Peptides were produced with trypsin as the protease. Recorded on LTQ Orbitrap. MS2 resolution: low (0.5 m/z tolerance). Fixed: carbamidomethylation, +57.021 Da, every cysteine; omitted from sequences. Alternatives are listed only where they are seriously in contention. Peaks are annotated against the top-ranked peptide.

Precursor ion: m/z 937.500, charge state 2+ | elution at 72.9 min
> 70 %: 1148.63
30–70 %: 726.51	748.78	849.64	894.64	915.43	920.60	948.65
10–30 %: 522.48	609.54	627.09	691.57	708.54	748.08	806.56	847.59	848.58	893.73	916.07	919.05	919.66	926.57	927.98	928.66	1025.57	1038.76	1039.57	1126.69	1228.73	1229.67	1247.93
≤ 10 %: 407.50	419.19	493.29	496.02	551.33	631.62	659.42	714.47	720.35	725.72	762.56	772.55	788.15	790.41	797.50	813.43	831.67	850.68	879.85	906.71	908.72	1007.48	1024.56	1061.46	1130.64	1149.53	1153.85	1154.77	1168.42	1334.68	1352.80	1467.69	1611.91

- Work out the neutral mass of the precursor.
  (m/z − 1.00728) × 2 = 1872.985 Da.

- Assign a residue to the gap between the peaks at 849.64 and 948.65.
  Gap of 99.01 observed, consistent with residue mass 99.07 for valine (V).

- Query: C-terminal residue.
  Arginine [R].

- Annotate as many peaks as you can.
  407.50 → y3
522.48 → y4
748.78 → y6
849.64 → y7
948.65 → y8
1148.63 → y10
1247.93 → y11
691.57 → y12++
1611.91 → y14
806.56 → y14++
493.29 → b4
726.51 → b6
813.43 → b7
926.57 → b8
1025.57 → b9
1126.69 → b10
1352.80 → b12
1467.69 → b13
847.59 → b15++
831.67 → y7-H2O
1130.64 → y10-H2O
609.54 → b5-H2O
708.54 → b6-H2O
908.72 → b8-H2O
1007.48 → b9-H2O
1334.68 → b12-H2O
928.66 → precursor-H2O++
850.68 → y7 isotope
1149.53 → y10 isotope

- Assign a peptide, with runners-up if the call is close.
  FDDDK(+6)VSIVTPEDILR(+6)
Confidence: confident

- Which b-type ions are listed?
  b4, b6, b7, b8, b9, b10, b12, b13 and b15.

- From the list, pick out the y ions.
  y3, y4, y6, y7, y8, y10, y11, y12 and y14.

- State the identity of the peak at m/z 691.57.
  m/z 691.57 is y12++: the last 12 residues (KVSIVTPEDILR), charge 2+.

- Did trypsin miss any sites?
  No missed sites.